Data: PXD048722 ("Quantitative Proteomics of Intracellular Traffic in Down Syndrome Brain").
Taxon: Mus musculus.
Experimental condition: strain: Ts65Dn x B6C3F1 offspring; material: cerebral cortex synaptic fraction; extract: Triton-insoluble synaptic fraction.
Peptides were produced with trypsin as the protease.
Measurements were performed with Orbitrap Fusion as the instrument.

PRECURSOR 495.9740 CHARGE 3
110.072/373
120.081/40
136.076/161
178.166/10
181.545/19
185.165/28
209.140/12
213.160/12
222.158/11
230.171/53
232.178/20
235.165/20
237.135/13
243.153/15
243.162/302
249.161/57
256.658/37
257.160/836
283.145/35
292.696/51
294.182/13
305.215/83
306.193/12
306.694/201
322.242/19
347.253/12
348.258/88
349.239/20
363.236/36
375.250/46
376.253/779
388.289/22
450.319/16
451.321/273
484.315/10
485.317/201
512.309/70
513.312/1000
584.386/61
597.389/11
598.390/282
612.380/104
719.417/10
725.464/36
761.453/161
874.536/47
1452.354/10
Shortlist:
- [+304.2071]-AHVLYFK[+304.2071] [0.99]
PTMs: a TMTpro tag on the N-terminus and a TMTpro tag on K7; Formula: C60[13C]14H114N12[15N]4O15; Error: +0.1 ppm; Matched intensity: 84%; Cleavages seen: 6 of 6; From protein: Tetratricopeptide repeat protein 7B (Ttc7b, E9Q6P5); Protein positions: 225-231; Taxon: Mus musculus
What each peak is:
- 110.07: imm(H)
- 120.08: imm(F)
- 136.08: imm(Y)
- 185.17: internal VL-CO
- 209.14: internal HV-CO
- 213.16: internal VL
- 237.14: internal HV
- 257.16: b(2)²⁺
- 305.22: cleaved tag
- 306.69: b(3)²⁺
- 348.26: a(1)
- 363.24: b(4)²⁺
- 376.25: b(1)
- 451.32: y(1)
- 485.32: a(2)
- 513.31: b(2)
- 584.39: a(3)
- 598.39: y(2)
- 612.38: b(3)
- 725.46: b(4)
- 761.45: y(3)
- 874.54: y(4)